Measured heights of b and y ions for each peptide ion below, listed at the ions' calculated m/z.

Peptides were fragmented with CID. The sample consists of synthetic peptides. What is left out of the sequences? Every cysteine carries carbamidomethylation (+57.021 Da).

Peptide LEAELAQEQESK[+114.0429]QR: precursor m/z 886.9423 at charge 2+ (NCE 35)
303.1775 12 y2
314.1711 16 b3
443.2137 13 b4
509.7492 3 y7^2
545.3154 35 y3
556.2977 14 b5
573.7785 1 y8^2
609.2971 12 y9^2
627.3348 20 b6
632.3475 88 y4
665.8391 19 y10^2
730.3604 11 y11^2
735.8572 2 b12^2
755.3934 19 b7
761.3900 56 y5
765.8790 65 y12^2
830.4003 64 y13^2
889.4486 3 y6
1012.4946 14 b9
1018.4912 78 y7
1141.5371 23 b10
1146.5498 98 y8
1217.5869 100 y9
1228.5692 11 b11
1330.6710 30 y10
1459.7135 2 y11
1470.7070 16 b12
1530.7507 2 y12
1598.7656 14 b13

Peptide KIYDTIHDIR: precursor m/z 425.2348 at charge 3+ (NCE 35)
175.1190 3 y1
242.1863 2 b2
270.6481 50 y4^2
288.2030 87 y2
311.1658 3 b5^2
327.1901 4 y5^2
377.7140 47 y6^2
403.2299 19 y3
405.2496 5 b3
435.2274 6 y7^2
436.2372 5 b7^2
493.7507 54 b8^2
516.7591 87 y8^2
520.2766 17 b4
540.2889 32 y4
573.3011 100 y9^2
621.3243 9 b5
653.3729 2 y5
734.4083 9 b6
754.4206 2 y6
869.4476 4 y7

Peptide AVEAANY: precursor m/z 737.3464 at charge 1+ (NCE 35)
296.1241 5 y2
300.1554 9 b3
367.1612 6 y3
371.1925 23 b4
438.1983 17 y4
442.2296 83 b5
556.2725 100 b6
567.2409 26 y5
666.3093 8 y6

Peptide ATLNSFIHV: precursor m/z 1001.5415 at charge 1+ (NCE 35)
368.2292 9 y3
400.2191 3 b4
487.2511 1 b5
515.2977 5 y4
602.3297 7 y5
634.3195 7 b6
716.3726 8 y6
747.4036 10 b7
829.4567 7 y7
884.4625 100 b8
930.5043 2 y8

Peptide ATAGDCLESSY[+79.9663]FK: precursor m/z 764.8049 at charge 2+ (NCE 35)
244.1292 2 b3
294.1812 8 y2
301.1506 2 b4
416.1776 8 b5
537.2109 22 y3
557.2198 5 y8^2
576.2083 4 b6
614.7332 3 y9^2
624.2429 19 y4
643.2440 15 y10^2
678.7625 100 y11^2
689.2923 13 b7
711.2750 65 y5
729.2864 16 y12^2
818.3349 16 b8
840.3175 26 y6
905.3669 5 b9
953.4016 23 y7
992.3989 5 b10
1113.4323 23 y8
1228.4592 12 y9
1235.4286 8 b11
1285.4806 28 y10
1356.5177 9 y11
1382.4971 6 b12

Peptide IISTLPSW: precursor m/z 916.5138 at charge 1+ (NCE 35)
292.1292 5 y2
314.2074 2 b3
389.1819 100 y3
415.2551 30 b4
502.2660 8 y4
528.3392 70 b5
603.3137 4 y5
625.3920 4 b6
690.3457 9 y6
712.4240 21 b7

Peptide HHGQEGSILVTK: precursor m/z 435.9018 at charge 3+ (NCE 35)
147.1128 4 y1
230.6601 44 y4^2
248.1605 18 y2
275.1251 18 b2
287.2021 16 y5^2
295.1275 71 b5^2
323.6382 42 b6^2
330.7182 4 y6^2
332.1466 4 b3
347.2289 36 y3
359.2289 7 y7^2
367.1543 42 b7^2
460.3130 100 y4
480.2383 27 b9^2
529.7725 16 b10^2
573.3970 38 y5
580.2964 11 b11^2
589.2477 13 b5
646.2692 9 b6
660.4291 33 y6
717.4505 49 y7
733.3012 11 b7
846.3853 18 b8

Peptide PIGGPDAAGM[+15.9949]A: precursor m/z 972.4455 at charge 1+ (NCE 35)
294.1118 2 y3
325.1870 3 b4
365.1489 3 y4
422.2398 3 b5
436.1860 4 y5
537.2667 59 b6
608.3038 25 b7
648.2657 30 y7
679.3409 63 b8
705.2872 26 y8
736.3624 16 b9
762.3087 100 y9
875.3928 5 y10
883.3978 43 b10

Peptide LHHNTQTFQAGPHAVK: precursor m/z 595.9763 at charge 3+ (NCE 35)
227.6423 2 y4^2
246.1812 2 y2
251.1503 20 b2
276.1686 2 y5^2
302.1535 2 b5^2
317.2183 4 y3
340.1979 2 y7^2
366.1828 5 b6^2
388.2092 4 b3
404.2272 3 y8^2
416.7067 7 b7^2
454.2773 2 y4
477.7614 4 y9^2
490.2408 22 b8^2
502.2521 6 b4
528.2853 7 y10^2
551.3300 10 y5
554.2701 34 b9^2
589.7887 29 b10^2
603.2997 2 b5
608.3515 22 y6
618.2994 9 b11^2
642.8384 3 y12^2
679.3886 28 y7
699.8599 8 y13^2
731.3583 5 b6
735.3553 8 b13^2
768.3893 100 y14^2
770.8738 6 b14^2
807.4471 19 y8
820.4080 24 b15^2
832.4060 4 b7
836.9188 2 y15^2
954.5156 5 y9
979.4744 3 b8
1055.5632 3 y10

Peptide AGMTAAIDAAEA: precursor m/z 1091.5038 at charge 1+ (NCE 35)
503.2282 5 b6
589.2828 3 y6
616.3123 14 b7
660.3199 3 y7
731.3570 14 y8
802.3763 28 b9
832.4047 1 y9
873.4135 62 b10
1002.4561 100 b11

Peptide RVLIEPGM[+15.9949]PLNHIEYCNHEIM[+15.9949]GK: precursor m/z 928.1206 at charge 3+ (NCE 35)
351.1697 22 y3
464.2537 22 y4
561.8206 11 b10^2
611.3875 78 b5
687.3715 56 b12^2
705.3130 11 y11^2
730.3552 44 y6
743.9136 56 b13^2
765.4617 22 b7
773.8425 67 y12^2
808.4349 67 b14^2
830.8640 33 y13^2
844.3982 33 y7
887.4060 22 y14^2
889.9666 33 b15^2
912.4971 56 b8
1004.4288 22 y8
1027.0033 22 b17^2
1086.4872 44 y18^2
1095.5328 22 b18^2
1122.6340 22 b10
1151.0084 11 y19^2
1160.0541 22 b19^2
1167.4922 44 y9
1207.5505 11 y20^2
1216.5961 56 b20^2
1236.6769 33 b11
1290.1138 22 b21^2
1296.5348 100 y10
1409.6188 22 y11